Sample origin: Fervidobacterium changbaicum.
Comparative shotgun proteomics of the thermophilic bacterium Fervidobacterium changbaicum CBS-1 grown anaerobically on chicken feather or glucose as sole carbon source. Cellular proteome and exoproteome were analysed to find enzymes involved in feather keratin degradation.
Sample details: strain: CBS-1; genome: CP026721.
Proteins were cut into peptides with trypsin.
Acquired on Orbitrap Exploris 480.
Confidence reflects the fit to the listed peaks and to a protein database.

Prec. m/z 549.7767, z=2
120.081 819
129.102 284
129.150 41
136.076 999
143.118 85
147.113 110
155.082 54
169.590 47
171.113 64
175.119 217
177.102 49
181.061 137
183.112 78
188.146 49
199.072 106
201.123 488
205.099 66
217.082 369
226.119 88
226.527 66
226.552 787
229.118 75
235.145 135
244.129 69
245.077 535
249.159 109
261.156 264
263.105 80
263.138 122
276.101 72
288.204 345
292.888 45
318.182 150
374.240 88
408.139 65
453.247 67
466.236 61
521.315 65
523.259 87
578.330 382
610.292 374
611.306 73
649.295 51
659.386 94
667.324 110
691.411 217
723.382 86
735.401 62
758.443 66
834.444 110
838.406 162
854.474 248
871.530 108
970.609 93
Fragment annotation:
147.11 → y1 +K
261.16 → y2 +N
374.24 → y3 +L
521.32 → y4 +F
578.33 → y5 +G
691.41 → y6 +L
854.47 → y7 +Y
245.08 → b2 +DE
408.14 → b3 +Y
838.41 → b7
129.10 → y1-H2O
244.13 → y2-NH3
217.08 → a2
143.12 → internal LG-CO
171.11 → internal LG
177.10 → internal GF-CO
205.10 → internal GF
318.18 → internal LGF
120.08 → imm(F)
136.08 → imm(Y)
Proposed peptides: {"DEYLGFLNK": "99%"}
Mods: none | Precursor mass error: -0.4 ppm | Matched intensity: 53% | Bond coverage: 7 of 8 | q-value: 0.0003 | Taxon: Fervidobacterium changbaicum | Neutral mass: 1097.539 Da | Residues the ladder does not order: D1-E2